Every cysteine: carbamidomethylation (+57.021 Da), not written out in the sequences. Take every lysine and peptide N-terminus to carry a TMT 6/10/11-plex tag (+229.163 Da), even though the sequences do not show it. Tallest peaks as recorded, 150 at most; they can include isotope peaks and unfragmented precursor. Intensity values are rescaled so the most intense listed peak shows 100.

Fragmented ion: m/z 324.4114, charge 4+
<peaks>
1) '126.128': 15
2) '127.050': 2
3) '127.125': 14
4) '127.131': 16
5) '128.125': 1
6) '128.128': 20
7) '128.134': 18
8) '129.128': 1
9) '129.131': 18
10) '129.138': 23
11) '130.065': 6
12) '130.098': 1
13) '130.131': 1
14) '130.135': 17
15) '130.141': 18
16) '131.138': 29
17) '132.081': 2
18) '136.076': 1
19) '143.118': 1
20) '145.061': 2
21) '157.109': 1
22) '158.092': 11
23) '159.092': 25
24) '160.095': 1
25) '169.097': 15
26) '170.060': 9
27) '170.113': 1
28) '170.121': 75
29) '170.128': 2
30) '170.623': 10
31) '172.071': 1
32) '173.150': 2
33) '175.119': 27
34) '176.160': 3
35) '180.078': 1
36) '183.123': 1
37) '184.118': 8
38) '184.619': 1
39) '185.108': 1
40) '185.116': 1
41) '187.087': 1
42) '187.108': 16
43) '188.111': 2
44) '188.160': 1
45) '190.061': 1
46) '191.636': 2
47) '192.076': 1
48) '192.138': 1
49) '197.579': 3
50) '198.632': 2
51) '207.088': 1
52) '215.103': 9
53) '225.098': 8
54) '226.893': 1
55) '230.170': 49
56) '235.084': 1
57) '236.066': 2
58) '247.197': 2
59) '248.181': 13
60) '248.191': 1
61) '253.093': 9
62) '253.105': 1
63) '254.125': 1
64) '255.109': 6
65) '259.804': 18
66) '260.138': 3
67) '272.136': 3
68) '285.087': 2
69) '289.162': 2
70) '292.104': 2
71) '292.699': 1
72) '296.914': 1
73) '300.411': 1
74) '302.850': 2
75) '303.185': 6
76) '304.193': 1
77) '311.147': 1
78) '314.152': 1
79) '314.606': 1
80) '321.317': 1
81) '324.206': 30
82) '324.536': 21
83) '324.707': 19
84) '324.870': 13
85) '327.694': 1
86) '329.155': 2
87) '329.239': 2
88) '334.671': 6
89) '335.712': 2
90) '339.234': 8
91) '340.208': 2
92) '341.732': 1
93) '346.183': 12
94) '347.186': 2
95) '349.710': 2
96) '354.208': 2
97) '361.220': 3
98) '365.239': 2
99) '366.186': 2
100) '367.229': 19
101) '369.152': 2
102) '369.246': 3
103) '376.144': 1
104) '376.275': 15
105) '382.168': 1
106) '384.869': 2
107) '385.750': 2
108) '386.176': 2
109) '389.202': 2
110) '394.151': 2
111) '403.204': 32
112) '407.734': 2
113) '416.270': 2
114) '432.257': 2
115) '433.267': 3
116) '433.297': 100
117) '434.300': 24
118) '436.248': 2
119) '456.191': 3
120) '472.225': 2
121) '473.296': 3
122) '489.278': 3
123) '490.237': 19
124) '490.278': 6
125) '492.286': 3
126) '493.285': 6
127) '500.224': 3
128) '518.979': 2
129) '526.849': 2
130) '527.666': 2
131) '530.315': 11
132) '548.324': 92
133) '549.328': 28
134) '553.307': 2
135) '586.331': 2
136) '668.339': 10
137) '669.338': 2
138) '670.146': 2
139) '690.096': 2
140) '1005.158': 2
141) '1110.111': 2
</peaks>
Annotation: 175.119 is y1 +R, 289.162 is y2 +N, 346.183 is y3 +G, 403.204 is y4 +G, 490.237 is y5 +S, 314.152 is y6 2+ +H, 367.229 is b1 +H, 184.118 is b1 2+, 553.307 is b2 +W, 668.339 is b3 +D, 334.671 is b3 2+, 157.109 is y1-H2O, 158.092 is y1-NH3, 272.136 is y2-NH3, 329.155 is y3-NH3, 386.176 is y4-NH3, 472.225 is y5-H2O, 456.191 is y8-NH3 2+, 339.234 is a1, 159.092 is immonium W, 230.170 is cleaved tag, 126.128 is tag reporter, 127.125 is tag reporter, 127.131 is tag reporter, 128.125 is tag reporter, 128.128 is tag reporter, 128.134 is tag reporter, 129.128 is tag reporter, 129.131 is tag reporter, 129.138 is tag reporter, 130.131 is tag reporter, 130.135 is tag reporter, 130.141 is tag reporter, 131.138 is tag reporter, 160.095 is immonium W 13C, 184.619 is b1 2+ 13C, 347.186 is y3 13C, 669.338 is b3 13C
Call: HWDHSGGNR
Estimated probability: 99%
PTMs: only the fixed ones; Elemental formula: C52[13C]4H80N19[15N]O16; Theoretical neutral mass: 1293.6166 Da; Explained intensity: 39%; Bond coverage: 8 of 8; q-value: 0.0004; Protein match: Probable thioesterase PNKD (PNKD, Q8N490); Residues: 174-182; Measured neutral mass: 1293.616 Da

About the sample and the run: This one is from Homo sapiens. Sample conditions: material: lung tissue; clinical group: never-smoker lung adenocarcinoma without EGFR or ALK alteration; extract: tryptic peptides, high-pH reversed-phase fraction, global proteome; fraction: 8. Protease for the digest: trypsin. MS/MS on Q Exactive, fragmentation by HCD.